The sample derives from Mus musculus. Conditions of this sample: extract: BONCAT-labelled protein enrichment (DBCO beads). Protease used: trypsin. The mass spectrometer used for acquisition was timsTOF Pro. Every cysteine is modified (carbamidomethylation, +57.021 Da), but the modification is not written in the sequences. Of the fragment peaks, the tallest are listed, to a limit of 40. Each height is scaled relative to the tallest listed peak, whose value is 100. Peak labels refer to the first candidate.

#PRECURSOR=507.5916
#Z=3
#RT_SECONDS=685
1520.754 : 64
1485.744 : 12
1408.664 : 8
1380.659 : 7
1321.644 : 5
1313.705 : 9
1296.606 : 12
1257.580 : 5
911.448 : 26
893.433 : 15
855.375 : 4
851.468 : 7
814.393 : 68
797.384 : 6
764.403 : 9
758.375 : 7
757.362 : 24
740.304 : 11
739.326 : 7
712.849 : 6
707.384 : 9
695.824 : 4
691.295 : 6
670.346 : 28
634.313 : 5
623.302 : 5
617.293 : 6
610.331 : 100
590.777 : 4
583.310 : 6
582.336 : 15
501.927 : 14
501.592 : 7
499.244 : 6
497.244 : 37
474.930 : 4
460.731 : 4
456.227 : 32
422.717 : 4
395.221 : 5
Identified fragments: y5 (583.310); y6 +S (670.346); y7 +S (757.362); y8 +G (814.393); y9 +P (911.448); y9^2+ (456.227); b5 (497.244); b6 +L (610.331); b7 +P (707.384); b8 +G (764.403); y9-H2O (893.433); b10-H2O^2+ (460.731); a6 (582.336); p-H2O^3+ (501.592); p-NH3^3+ (501.927)
Peptide call: PGRADLPGSSSTFTK - 0.99
Elemental formula: C65H105N19O23
Precursor mass error: -6.6 ppm
Matched intensity: 64%
Bond coverage: 6 of 14
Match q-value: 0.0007
Protein: Sorbin and SH3 domain-containing protein 2 (Sorbs2, Q3UTJ2)
Protein positions: 359-373
Organism: Mus musculus
Measured neutral mass: 1519.753 Da